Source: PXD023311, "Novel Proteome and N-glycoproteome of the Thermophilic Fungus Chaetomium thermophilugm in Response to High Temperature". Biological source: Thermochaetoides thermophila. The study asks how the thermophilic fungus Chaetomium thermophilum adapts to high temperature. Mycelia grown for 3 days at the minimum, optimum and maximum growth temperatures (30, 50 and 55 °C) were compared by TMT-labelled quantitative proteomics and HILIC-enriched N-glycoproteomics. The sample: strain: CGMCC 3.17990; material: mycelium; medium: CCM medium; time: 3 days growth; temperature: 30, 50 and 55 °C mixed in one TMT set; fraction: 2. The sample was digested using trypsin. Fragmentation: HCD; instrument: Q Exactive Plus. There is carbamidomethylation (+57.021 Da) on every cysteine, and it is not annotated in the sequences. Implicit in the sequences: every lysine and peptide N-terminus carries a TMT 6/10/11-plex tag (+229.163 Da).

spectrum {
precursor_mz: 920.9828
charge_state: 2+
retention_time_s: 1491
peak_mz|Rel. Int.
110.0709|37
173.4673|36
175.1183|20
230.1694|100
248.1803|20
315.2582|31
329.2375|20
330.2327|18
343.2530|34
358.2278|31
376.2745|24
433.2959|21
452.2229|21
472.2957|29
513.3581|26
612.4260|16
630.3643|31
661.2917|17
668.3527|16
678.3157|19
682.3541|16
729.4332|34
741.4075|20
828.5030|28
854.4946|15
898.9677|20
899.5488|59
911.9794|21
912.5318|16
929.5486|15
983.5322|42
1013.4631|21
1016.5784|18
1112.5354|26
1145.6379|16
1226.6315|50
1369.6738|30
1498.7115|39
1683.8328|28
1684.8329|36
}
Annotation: 175.1183 = y1 +R; 452.2229 = y3 +NY; 678.3157 = y5 +PE; 1013.4631 = y8 +TSF; 1112.5354 = y9 +V; 1369.6738 = y12 +GTV; 1498.7115 = y13 +E; 343.2530 = b1 +I; 472.2957 = b2 +E; 630.3643 = b4 +GT; 729.4332 = b5 +V; 828.5030 = b6 +V; 929.5486 = b7 +T; 1016.5784 = b8 +S; 661.2917 = y5-NH3; 1145.6379 = b9-H2O; 315.2582 = a1; 911.9794 = precursor-H2O++; 230.1694 = tag ion
Peptide call: IEGTVVTSFPENYR [99%]
Modifications: only the fixed ones
Formula: C80[13C]4H130N19[15N]O26
Theoretical neutral mass: 1839.9570 Da
Precursor error: -3.2 ppm
Cleavages seen: 10 of 13
Protein: Uncharacterized protein (CTHT_0015440, G0S1Z9)
Residues: 647-660
Taxon: Chaetomium thermophilum
Observed mass: 1839.951 Da
Order not shown by the fragments: G3-T4, P10-E11, N12-Y13